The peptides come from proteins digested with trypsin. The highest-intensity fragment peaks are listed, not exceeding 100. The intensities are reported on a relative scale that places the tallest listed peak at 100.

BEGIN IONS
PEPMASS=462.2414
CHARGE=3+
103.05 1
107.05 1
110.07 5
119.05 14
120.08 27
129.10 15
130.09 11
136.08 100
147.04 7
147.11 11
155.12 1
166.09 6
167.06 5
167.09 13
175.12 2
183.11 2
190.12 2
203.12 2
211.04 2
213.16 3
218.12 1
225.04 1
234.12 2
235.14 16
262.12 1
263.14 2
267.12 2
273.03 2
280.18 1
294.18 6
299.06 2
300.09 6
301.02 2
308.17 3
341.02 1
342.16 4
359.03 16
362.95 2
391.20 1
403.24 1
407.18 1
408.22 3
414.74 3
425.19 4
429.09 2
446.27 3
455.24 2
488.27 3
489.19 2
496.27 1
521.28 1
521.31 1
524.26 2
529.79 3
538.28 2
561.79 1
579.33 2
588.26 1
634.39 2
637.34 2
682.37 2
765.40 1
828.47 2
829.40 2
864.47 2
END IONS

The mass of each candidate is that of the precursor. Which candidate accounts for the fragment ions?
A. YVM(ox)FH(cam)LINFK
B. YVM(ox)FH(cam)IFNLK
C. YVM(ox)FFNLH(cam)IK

The answer is A. Series b and y, matched ions: 10 for A, 8 for B and 6 for C.

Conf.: 0.90
Labelled peaks: 110.07 -> immonium H; 120.08 -> immonium F; 129.10 -> y1-H2O; 130.09 -> y1-NH3; 136.08 -> immonium Y; 147.11 -> y1; 234.12 -> internal NF-CO; 235.14 -> a2; 262.12 -> internal NF; 263.14 -> b2; 280.18 -> internal H(cam)L-CO; 294.18 -> y2; 308.17 -> internal H(cam)L; 342.16 -> internal FH(cam); 391.20 -> y3-NH3; 408.22 -> y3; 414.74 -> y6++; 455.24 -> internal FH(cam)L; 488.27 -> y7++; 489.19 -> internal M(ox)FH(cam); 521.31 -> y4; 529.79 -> y8-CH4SO++; 561.79 -> y8++; 588.26 -> internal VM(ox)FH(cam); 634.39 -> y5; 828.47 -> y6